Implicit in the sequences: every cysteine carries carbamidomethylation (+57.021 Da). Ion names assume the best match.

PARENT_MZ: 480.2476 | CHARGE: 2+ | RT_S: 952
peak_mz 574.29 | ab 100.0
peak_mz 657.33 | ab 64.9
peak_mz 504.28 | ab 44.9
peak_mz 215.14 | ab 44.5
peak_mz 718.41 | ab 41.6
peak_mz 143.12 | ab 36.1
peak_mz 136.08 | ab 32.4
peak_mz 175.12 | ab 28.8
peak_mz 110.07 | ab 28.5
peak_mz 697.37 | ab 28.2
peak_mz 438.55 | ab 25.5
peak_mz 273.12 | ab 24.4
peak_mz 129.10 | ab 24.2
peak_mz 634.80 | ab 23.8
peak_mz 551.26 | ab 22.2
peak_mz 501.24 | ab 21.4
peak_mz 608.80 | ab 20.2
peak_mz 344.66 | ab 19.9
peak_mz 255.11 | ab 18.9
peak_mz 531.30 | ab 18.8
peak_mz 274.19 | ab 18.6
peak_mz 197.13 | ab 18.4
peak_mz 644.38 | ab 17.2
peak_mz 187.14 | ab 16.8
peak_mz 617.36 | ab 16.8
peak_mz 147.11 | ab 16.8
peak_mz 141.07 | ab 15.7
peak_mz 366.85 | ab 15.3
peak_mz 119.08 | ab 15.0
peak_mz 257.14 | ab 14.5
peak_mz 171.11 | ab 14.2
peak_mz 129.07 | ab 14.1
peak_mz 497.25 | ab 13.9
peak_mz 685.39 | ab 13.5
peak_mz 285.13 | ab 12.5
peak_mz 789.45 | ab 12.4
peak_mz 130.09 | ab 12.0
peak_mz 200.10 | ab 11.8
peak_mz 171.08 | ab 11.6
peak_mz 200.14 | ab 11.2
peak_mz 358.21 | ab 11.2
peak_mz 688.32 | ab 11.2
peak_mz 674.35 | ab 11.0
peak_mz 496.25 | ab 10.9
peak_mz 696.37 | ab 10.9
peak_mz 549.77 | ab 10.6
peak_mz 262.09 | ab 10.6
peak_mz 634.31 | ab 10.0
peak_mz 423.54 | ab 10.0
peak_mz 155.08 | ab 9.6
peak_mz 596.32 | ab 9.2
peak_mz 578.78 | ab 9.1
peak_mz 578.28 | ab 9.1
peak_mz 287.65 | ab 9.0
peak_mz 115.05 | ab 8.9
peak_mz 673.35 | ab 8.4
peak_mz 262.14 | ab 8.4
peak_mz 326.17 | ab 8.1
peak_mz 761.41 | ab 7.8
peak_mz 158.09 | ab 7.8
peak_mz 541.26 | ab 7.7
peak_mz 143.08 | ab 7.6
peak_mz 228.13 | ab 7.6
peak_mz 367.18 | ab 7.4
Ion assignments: 175.12 = y(1), 574.29 = y(6), 287.65 = y(6)++, 273.12 = b(3), 657.33 = b(7), 158.09 = y(1)-NH3, 141.07 = b(2)-H2O, 255.11 = b(3)-H2O
Proposed sequence: GTNLPSSGAR
Match confidence: 90%
Theoretical neutral mass: 958.4832 Da
Matched intensity: 23%
Bond coverage: 4 of 9
Protein: GTP-binding protein AARP2 involved in 40S ribosome biogenesis (A0A0F7SK15)
Protein's organism: Phaffia rhodozyma
Neutral mass: 958.481 Da

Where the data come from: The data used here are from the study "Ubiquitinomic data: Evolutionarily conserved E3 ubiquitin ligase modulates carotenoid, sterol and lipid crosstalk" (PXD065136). Taxonomy: Phaffia rhodozyma. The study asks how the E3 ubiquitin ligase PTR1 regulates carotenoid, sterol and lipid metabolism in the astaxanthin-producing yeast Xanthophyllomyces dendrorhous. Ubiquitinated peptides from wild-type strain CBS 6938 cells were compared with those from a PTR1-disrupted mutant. Conditions of this sample: strain: CBS 6938; material: cells; time: 12 h culture; extract: K-ε-GG ubiquitin remnant peptide enrichment. The digesting enzyme was trypsin. Acquisition details: instrument Q Exactive HF-X, fragmentation HCD.